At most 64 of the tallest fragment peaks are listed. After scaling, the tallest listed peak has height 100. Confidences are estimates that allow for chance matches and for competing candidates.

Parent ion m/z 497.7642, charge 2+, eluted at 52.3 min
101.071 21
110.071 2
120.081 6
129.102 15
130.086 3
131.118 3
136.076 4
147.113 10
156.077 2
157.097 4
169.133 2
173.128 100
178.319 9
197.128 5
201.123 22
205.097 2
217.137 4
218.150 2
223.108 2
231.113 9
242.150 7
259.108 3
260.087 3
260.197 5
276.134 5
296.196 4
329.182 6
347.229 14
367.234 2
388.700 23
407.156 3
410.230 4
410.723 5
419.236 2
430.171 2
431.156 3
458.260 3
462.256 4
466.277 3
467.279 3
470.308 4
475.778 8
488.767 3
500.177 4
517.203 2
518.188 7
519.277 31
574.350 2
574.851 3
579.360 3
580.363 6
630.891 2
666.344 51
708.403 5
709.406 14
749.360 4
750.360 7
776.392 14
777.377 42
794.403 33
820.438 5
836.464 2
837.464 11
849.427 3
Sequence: SLQFGDSLK (confident)
Mods: none; Precursor error: +0.7 ppm; Share of listed intensity explained: 70%; Cleavages seen: 7 of 8; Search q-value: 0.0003
Labelled peaks:
101.071 21 Q immonium
110.071 2 unassigned
120.081 6 F immonium
129.102 15 y1-H2O
130.086 3 y1-NH3
131.118 3 unassigned
136.076 4 unassigned
147.113 10 y1
156.077 2 unassigned
157.097 4 unassigned
169.133 2 unassigned
173.128 100 a2
178.319 9 unassigned
197.128 5 unassigned
201.123 22 b2
205.097 2 FG internal
217.137 4 unassigned
218.150 2 unassigned
223.108 2 unassigned
231.113 9 unassigned
242.150 7 LQ internal
259.108 3 unassigned
260.087 3 GDS internal
260.197 5 y2
276.134 5 QF internal
296.196 4 unassigned
329.182 6 b3
347.229 14 y3
367.234 2 unassigned
388.700 23 y7-H2O^2+
407.156 3 FGDS internal
410.230 4 unassigned
410.723 5 unassigned
419.236 2 unassigned
430.171 2 unassigned
431.156 3 unassigned
458.260 3 unassigned
462.256 4 y4
466.277 3 unassigned
467.279 3 unassigned
470.308 4 unassigned
475.778 8 unassigned
488.767 3 unassigned
500.177 4 unassigned
517.203 2 unassigned
518.188 7 unassigned
519.277 31 y5
574.350 2 unassigned
574.851 3 unassigned
579.360 3 unassigned
580.363 6 unassigned
630.891 2 unassigned
666.344 51 y6
708.403 5 unassigned
709.406 14 unassigned
749.360 4 unassigned
750.360 7 unassigned
776.392 14 y7-H2O
777.377 42 y7-NH3
794.403 33 y7
820.438 5 unassigned
836.464 2 unassigned
837.464 11 unassigned
849.427 3 unassigned

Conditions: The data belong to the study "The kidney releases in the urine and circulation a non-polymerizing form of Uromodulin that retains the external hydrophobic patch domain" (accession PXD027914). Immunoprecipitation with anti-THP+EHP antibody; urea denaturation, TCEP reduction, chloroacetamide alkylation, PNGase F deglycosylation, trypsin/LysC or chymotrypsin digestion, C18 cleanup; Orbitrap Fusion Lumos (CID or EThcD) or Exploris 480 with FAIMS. Recorded for this sample: organism: Homo sapiens; method: Orbitrap Fusion Lumos, trypsin digest, EThcD. Enzyme: trypsin. Frag. method: HCD.